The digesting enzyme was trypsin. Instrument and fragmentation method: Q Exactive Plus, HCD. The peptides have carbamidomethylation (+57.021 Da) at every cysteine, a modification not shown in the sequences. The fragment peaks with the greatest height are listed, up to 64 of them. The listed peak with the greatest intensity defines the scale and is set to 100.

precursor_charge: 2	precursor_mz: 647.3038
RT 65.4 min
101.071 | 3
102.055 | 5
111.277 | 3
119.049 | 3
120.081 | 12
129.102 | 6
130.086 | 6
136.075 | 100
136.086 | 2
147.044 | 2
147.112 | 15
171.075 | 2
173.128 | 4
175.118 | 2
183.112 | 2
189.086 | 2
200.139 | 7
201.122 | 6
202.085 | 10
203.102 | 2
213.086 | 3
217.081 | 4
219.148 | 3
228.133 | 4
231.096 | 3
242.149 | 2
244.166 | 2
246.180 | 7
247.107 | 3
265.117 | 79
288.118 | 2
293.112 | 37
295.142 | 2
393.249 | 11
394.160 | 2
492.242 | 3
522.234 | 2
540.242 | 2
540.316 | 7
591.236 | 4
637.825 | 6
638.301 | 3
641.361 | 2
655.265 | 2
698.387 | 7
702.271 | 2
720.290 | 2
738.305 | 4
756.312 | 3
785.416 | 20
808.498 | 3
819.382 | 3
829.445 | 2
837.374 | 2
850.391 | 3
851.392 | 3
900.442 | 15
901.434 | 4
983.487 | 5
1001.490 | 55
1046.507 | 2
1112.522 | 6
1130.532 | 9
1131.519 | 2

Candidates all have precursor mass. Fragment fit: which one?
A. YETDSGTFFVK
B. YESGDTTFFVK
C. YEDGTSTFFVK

A
Matches (b and y ions) = 12 for A, 8 for B and 9 for C.

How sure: 99%
Peak assignments: imm. E at 102.055 | imm. F at 120.081 | y1-H2O at 129.102 | y1-NH3 at 130.086 | imm. Y at 136.075 | y1 at 147.112 | internal TD-CO at 189.086 | internal ET-CO at 203.102 | internal ET-H2O at 213.086 | internal TD at 217.081 | internal ET at 231.096 | y2 at 246.180 | a2 at 265.117 | b2 at 293.112 | internal FF at 295.142 | y3 at 393.249 | b3 at 394.160 | y9-H2O²⁺ at 492.242 | y4 at 540.316 | precursor-H2O²⁺ at 638.301 | y5 at 641.361 | y6 at 698.387 | y7 at 785.416 | y8 at 900.442 | y9-H2O at 983.487 | y9 at 1001.490 | y10-H2O at 1112.522 | y10 at 1130.532